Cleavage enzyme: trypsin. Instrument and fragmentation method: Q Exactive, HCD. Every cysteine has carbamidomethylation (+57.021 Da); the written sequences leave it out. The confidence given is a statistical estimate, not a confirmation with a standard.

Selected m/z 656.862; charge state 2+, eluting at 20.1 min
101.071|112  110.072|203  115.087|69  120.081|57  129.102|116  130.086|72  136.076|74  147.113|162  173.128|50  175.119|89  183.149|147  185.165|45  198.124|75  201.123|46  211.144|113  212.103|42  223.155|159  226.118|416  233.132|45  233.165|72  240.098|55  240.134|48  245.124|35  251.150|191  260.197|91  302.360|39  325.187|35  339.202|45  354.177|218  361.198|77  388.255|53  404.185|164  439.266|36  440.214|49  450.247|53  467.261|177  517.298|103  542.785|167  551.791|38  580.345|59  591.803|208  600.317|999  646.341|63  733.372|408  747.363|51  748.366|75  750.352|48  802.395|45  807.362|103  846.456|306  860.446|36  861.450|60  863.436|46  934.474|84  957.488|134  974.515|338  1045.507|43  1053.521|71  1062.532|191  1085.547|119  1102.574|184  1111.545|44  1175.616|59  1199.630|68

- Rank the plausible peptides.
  {"IPQQISEEQLK": "99%"}

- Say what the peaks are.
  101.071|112[Imm-Q]  110.072|203[none]  115.087|69[none]  120.081|57[none]  129.102|116[y1-H2O]  130.086|72[y1-NH3]  136.076|74[none]  147.113|162[y1]  173.128|50[int(IS-CO)]  175.119|89[none]  183.149|147[a2]  185.165|45[none]  198.124|75[int(PQ-CO)]  201.123|46[int(IS)]  211.144|113[b2]  212.103|42[none]  223.155|159[none]  226.118|416[int(PQ)]  233.132|45[none]  233.165|72[none]  240.098|55[none]  240.134|48[none]  245.124|35[none]  251.150|191[none]  260.197|91[y2]  302.360|39[none]  325.187|35[none]  339.202|45[b3]  354.177|218[int(PQQ)]  361.198|77[none]  388.255|53[y3]  404.185|164[none]  439.266|36[a4]  440.214|49[none]  450.247|53[none]  467.261|177[b4]  517.298|103[y4]  542.785|167[y9-H2O 2+]  551.791|38[y9 2+]  580.345|59[b5]  591.803|208[y10-NH3 2+]  600.317|999[y10 2+]  646.341|63[y5]  733.372|408[y6]  747.363|51[none]  748.366|75[none]  750.352|48[none]  802.395|45[none]  807.362|103[none]  846.456|306[y7]  860.446|36[none]  861.450|60[none]  863.436|46[none]  934.474|84[none]  957.488|134[y8-NH3]  974.515|338[y8]  1045.507|43[none]  1053.521|71[b9]  1062.532|191[none]  1085.547|119[y9-NH3]  1102.574|184[y9]  1111.545|44[none]  1175.616|59[none]  1199.630|68[y10]

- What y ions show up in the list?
  y1, y2, y3, y4, y5, y6, y7, y8, y9 and y10.

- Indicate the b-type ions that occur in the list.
  b2, b3, b4, b5 and b9.

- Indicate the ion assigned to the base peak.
  m/z 600.317: y10 2+, the last 10 residues (PQQISEEQLK), charge 2+.